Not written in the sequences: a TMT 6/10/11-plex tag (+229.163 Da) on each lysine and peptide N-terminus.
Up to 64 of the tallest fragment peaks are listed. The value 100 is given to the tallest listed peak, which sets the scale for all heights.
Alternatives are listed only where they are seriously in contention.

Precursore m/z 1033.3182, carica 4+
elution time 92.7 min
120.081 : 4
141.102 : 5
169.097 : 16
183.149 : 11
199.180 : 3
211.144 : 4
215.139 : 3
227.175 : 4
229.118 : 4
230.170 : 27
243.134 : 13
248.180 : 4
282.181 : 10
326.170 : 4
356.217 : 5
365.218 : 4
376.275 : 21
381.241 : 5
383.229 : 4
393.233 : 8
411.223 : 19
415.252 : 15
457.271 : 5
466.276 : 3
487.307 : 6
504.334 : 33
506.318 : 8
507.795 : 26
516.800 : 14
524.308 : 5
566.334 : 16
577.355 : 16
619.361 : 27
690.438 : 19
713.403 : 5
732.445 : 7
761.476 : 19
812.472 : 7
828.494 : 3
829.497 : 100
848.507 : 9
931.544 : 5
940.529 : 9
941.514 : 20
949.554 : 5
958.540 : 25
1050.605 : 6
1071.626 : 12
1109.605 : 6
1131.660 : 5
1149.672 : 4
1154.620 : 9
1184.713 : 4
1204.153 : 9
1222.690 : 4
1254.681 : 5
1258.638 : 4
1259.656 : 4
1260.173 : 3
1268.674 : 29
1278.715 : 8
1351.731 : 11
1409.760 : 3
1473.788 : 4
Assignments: y5 = 829.50 | y2 = 504.33 | b19(2+) = 1268.67 | cleaved tag = 230.17 | y3 = 619.36 | y6 = 958.54 | y1 = 376.28 | y6-NH3 = 941.51 | b4 = 690.44 | b5 = 761.48 | int EPAL = 411.22 | b3 = 577.36 | int PA = 169.10 | y5(2+) = 415.25 | int LE = 243.13 | y7 = 1071.63 | int PI-CO = 183.15 | int PAL = 282.18 | y6-H2O = 940.53 | b17(2+) = 1154.62 | b6 = 848.51 | b18(2+) = 1204.15 | b2 = 506.32 | b1 = 393.23 | b10 = 1278.72 | y4 = 732.45 | y5-NH3 = 812.47 | b8 = 1050.61 | y2-NH3 = 487.31 | int PA-CO = 141.10 | b9-H2O = 1131.66 | b7-H2O = 931.54 | b7 = 949.55 | int LEL = 356.22 | int PALEL = 524.31 | int EPEK = 713.40 | b23(2+) = 1473.79 | y8 = 1184.71 | int VE = 229.12 | int PI = 211.14 | b9 = 1149.67 | int LL = 227.18 | int VEP = 326.17 | b19-NH3(2+) = 1260.17 | int LE-CO = 215.14 | int LL-CO = 199.18
Proposed sequence: YIAIASTTVETSEPEKEVEPALELLEPIDQK
Match confidence: confident
Modifications: only the fixed ones
Elemental formula: C177[13C]12H308N37[15N]3O61
Theoretical neutral mass: 4129.2542 Da
Error: -2.5 ppm
Cleavages seen: 21 of 30
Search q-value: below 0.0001
Protein: Rab GDP dissociation inhibitor (GDI1, A0A3Q2HND7)
Stretches of unproven order: T11-E17, P20-E23

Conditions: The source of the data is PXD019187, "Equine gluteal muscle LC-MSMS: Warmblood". organism=Equus caballus. The study asks which molecular changes drive myofibrillar myopathy (MFM) in Warmblood horses. Gluteus medius biopsies from 5 MFM and 4 control Warmblood horses were profiled by TMT10 quantitative proteomics alongside a separate mRNA-seq dataset. Sample conditions: strain: Warmblood; material: gluteus medius muscle; mixed groups: myofibrillar myopathy and control horses in one TMT10 set; extract: RIPA buffer protein extract, tryptic peptides. Peptides were generated by digestion with trypsin. Instrument for these spectra: Q Exactive HF.